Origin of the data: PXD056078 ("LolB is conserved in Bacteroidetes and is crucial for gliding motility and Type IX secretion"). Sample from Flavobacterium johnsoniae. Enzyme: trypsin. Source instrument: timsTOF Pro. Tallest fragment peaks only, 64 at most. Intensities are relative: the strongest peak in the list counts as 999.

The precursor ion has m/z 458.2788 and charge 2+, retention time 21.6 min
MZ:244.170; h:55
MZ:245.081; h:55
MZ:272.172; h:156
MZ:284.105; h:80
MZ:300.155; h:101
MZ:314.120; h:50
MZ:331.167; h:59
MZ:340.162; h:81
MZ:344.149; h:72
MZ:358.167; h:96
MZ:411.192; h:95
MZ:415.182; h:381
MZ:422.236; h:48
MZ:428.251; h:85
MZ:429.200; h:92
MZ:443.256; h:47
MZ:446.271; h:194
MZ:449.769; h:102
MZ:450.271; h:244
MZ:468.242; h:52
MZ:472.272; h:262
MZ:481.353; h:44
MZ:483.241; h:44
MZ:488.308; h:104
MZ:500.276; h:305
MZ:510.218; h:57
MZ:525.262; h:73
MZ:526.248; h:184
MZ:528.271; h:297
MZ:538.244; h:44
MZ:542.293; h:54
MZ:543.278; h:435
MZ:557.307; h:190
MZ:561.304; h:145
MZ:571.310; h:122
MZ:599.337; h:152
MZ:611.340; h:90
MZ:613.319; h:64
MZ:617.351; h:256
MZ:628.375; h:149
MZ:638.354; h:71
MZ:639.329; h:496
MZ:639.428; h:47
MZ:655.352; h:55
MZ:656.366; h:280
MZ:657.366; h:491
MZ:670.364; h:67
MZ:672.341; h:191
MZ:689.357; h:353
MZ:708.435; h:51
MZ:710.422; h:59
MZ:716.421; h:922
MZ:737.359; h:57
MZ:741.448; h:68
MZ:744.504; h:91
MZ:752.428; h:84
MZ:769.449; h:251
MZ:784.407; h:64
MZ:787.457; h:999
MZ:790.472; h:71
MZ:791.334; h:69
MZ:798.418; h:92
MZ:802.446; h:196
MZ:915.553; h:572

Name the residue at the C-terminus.
Lysine (K)

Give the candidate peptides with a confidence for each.
KAVEDILK
Certainty: 99%

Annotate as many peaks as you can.
300.16	int AVE
415.18	int AVED
428.25	b4
449.77	precursor-NH3^2
488.31	y4
525.26	b5-H2O
526.25	b5-NH3
543.28	b5
599.34	y5-H2O
617.35	y5
638.35	b6-H2O
656.37	b6
716.42	y6
741.45	a7
769.45	b7
787.46	y7
915.55	precursor

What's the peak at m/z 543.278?
m/z 543.278 = b5; the first 5 residues (KAVED), charge 1+.